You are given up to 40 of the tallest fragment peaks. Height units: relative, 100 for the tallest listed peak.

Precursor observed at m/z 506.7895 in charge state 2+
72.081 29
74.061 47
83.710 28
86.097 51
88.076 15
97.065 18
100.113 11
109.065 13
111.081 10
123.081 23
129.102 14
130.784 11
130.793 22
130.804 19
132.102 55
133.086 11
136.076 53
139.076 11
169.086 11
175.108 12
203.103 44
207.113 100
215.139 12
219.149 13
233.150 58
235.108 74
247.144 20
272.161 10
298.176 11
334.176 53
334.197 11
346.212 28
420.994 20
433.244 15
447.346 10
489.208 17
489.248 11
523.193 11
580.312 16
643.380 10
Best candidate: AYVVFVTTL, almost certain, 99%
Modifications: none
Theoretical neutral mass: 1011.5641 Da
Bonds covered: 7 of 8
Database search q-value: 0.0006
Taxon: Homo sapiens
Annotation: imm. V 72.081, imm. T 74.061, imm. L/I 86.097, y1 132.102, imm. Y 136.076, internal TT-CO 175.108, internal TT 203.103, a2 207.113, y2-H2O 215.139, internal VF-CO 219.149, y2 233.150, b2 235.108, internal VF 247.144, b3 334.176, y3 334.197, internal VVF 346.212, b4 433.244, b5 580.312

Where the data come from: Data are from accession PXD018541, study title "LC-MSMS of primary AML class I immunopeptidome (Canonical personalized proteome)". Sample origin: Homo sapiens. The sample: material: leukemic blasts; clinical group: acute myeloid leukemia; extract: MHC class I peptides. Note that the peptides were measured with no protease digestion. The data come from Q Exactive HF.